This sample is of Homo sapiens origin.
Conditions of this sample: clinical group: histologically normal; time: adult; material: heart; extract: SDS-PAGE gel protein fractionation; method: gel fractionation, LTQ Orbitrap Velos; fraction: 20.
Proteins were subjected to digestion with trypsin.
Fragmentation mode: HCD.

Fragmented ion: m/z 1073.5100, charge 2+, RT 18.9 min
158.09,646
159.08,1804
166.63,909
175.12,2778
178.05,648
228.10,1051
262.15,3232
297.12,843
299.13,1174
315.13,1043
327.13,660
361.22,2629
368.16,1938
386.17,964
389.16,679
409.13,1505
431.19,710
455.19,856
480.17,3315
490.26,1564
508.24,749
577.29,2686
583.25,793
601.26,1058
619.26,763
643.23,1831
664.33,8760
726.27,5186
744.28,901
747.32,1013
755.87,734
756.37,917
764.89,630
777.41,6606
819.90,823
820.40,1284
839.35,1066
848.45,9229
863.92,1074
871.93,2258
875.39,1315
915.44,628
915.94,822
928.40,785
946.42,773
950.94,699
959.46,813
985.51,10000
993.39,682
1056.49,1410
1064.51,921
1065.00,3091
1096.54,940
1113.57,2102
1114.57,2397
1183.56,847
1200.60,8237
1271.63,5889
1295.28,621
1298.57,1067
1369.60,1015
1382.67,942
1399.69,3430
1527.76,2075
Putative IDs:
  ASASSSQQQASQHALSSEVSR (confidence 99%)
Modifications: none
Precursor error: +0.4 ppm
Share of listed intensity explained: 76%
Backbone bonds with an ion: 17 of 20
Protein match: Myomesin-1 (MYOM1, P52179)
Species: Homo sapiens
Marked peaks: 158.09 y(1)-NH3, 159.08 b(2), 175.12 y(1), 262.15 y(2), 299.13 b(4)-H2O, 361.22 y(3), 386.17 b(5)-H2O, 431.19 int SSQQ, 490.26 y(4), 577.29 y(5), 601.26 b(7)-H2O, 664.33 y(6), 747.32 b(8), 755.87 y(14)-NH3++, 756.37 y(14)-NH3++ 13C, 777.41 y(7), 819.90 y(15)-NH3++, 820.40 y(15)-NH3++ 13C, 848.45 y(8), 871.93 y(16)++, 875.39 b(9), 915.44 y(17)++, 915.94 y(17)++ 13C, 928.40 b(10)-H2O, 946.42 b(10), 985.51 y(9), 1064.51 parent-H2O++, 1065.00 parent-NH3++, 1096.54 y(10)-NH3, 1113.57 y(10), 1114.57 y(10) 13C, 1183.56 y(11)-NH3, 1200.60 y(11), 1271.63 y(12), 1298.57 b(13), 1369.60 b(14), 1382.67 y(13)-NH3, 1399.69 y(13), 1527.76 y(14)